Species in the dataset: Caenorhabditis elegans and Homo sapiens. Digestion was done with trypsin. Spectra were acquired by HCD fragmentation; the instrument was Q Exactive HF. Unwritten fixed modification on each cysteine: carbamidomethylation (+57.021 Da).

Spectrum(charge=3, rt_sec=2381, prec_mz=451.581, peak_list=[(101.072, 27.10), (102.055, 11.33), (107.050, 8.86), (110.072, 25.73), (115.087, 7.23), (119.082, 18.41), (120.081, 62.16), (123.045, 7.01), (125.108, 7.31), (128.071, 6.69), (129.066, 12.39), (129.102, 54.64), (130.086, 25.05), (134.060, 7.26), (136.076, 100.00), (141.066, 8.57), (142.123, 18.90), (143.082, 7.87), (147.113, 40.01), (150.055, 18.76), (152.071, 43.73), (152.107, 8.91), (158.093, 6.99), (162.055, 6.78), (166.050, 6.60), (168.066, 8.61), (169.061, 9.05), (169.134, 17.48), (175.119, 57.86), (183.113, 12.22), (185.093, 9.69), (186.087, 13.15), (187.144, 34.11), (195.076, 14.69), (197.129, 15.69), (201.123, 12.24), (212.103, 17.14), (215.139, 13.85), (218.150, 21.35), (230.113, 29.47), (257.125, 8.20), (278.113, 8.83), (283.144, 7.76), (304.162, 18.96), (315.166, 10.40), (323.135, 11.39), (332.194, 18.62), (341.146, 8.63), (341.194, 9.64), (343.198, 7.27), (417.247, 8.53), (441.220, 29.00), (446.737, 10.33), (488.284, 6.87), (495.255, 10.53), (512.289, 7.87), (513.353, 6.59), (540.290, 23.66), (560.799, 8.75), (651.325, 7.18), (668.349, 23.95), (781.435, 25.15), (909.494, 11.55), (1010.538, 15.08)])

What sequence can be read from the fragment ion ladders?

The precursor m/z of 451.581 at charge 3+ translates to a neutral mass of 1351.721 Da.

y ions: C-terminus first, starting mass water plus a proton (19.018):
y1 175.119: +156.101 = R
y2 304.162: +129.043 = E
y3 441.220: +137.058 = H
y4 540.290: +99.070 = V
y5 668.349: +128.059 = Q
y6 781.435: +113.086 = L/I
y7 909.494: +128.059 = Q
y8 1010.538: +101.044 = T
End of the y ladder to MH+: 342.19 = possibly R + W

b series read N-terminus first; origin at a proton (1.007):
b2 215.139: +214.132 = possibly L/I + T
b3 343.198: +128.059 = Q

Sequence with mass gaps: {214.132}QTQLQVHER. Any L could be I.

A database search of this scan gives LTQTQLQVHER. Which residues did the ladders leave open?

Gap 214.132 -> LT (214.132)
The peptide's calculated mass is 1351.721 Da.

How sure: 0.99
Peaks accounted for:
immonium Q 101.072
immonium E 102.055
immonium H 110.072
y(1)-NH3 158.093
y(1) 175.119
a(2) 187.144
b(2)-H2O 197.129
b(2) 215.139
y(2) 304.162
b(3) 343.198
y(3) 441.220
y(7)-NH3(2+) 446.737
y(4) 540.290
y(9)-H2O(2+) 560.799
y(5)-NH3 651.325
y(5) 668.349
y(6) 781.435
y(7) 909.494
y(8) 1010.538